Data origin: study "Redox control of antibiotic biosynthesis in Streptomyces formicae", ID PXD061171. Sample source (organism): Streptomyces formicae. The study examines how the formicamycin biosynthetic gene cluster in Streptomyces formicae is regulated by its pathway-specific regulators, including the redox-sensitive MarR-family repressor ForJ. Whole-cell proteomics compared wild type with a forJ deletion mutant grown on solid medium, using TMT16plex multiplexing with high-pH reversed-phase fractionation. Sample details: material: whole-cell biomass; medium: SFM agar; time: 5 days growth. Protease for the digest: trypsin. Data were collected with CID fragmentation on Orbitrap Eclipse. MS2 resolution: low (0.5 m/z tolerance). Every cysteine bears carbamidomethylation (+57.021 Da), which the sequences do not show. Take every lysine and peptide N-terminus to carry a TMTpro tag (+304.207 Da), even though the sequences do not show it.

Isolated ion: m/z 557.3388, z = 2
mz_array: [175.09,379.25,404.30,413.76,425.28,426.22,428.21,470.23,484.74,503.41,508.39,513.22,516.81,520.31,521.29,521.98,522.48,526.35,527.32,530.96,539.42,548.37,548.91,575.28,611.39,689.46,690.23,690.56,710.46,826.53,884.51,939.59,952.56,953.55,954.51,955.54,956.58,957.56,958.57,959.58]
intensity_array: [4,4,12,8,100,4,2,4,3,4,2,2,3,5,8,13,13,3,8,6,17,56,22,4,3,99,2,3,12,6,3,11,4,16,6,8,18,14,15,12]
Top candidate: VVADHIR, probability 50% or VVADHLR, probability 50%
Observed mass: 1112.663 Da
Labelled peaks under the best match:
ion	m/z
y3	425.28
b4	689.46
p-H2O²⁺	548.37
b1	404.30
y6	710.46
b6	939.59
b5²⁺	413.76
b5	826.53
b2	503.41
y1	175.09
y3 13C	426.22
y5	611.39